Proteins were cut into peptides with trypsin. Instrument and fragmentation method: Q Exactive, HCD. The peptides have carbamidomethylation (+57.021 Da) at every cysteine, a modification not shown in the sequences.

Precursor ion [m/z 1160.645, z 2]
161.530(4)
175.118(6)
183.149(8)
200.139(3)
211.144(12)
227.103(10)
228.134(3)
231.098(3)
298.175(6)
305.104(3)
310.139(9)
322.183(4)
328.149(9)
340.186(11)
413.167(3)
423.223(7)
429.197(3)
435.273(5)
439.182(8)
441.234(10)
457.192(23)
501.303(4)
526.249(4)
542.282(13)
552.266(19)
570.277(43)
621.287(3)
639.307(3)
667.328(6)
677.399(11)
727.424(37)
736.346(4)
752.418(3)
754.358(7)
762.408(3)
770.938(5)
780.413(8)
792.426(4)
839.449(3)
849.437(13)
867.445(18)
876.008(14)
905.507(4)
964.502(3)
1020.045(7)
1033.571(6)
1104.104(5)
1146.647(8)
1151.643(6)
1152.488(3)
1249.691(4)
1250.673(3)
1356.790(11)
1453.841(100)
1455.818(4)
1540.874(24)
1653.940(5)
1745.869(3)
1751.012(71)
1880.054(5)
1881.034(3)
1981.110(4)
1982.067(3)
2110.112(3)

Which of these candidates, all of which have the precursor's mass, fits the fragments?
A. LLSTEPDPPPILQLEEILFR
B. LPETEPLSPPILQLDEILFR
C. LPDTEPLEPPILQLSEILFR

B - LPETEPLSPPILQLDEILFR. b and y ions matched in the spectrum: 5 for A, 27 for B and 7 for C.

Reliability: 99%
Fragment matches:
| m/z | ion |
|---|---|
| 1453.84 | y12 |
| 1751.01 | y15 |
| 570.28 | b5 |
| 727.42 | y12^2 |
| 1540.87 | y13 |
| 457.19 | int. PETE |
| 552.27 | b5-H2O |
| 867.45 | b8 |
| 876.01 | y15^2 |
| 849.44 | b8-H2O |
| 542.28 | a5 |
| 211.14 | b2 |
| 677.40 | y5 |
| 1356.79 | y11 |
| 340.19 | b3 |
| 441.23 | b4 |
| 227.10 | int. PE |
| 328.15 | int. PET |
| 310.14 | int. PET-H2O |
| 780.41 | b7 |
| 1146.65 | y9 |
| 183.15 | a2 |
| 423.22 | b4-H2O |
| 1033.57 | y8 |
| 667.33 | b6 |
| 298.18 | int. PLS |
| 1151.64 | prec-H2O^2 |
| 175.12 | y1 |
| 435.27 | y3 |
| 1880.05 | y16 |
| 1104.10 | y19^2 |
| 1653.94 | y14 |
| 770.94 | y13^2 |
| 792.43 | y6 |
| 905.51 | y7 |
| 322.18 | y2 |
| 1981.11 | y17 |
| 839.45 | a8 |
| 752.42 | a7 |
| 1982.07 | b18-NH3 |
| 964.50 | b9 |
| 231.10 | int. ET |
| 762.41 | b7-H2O |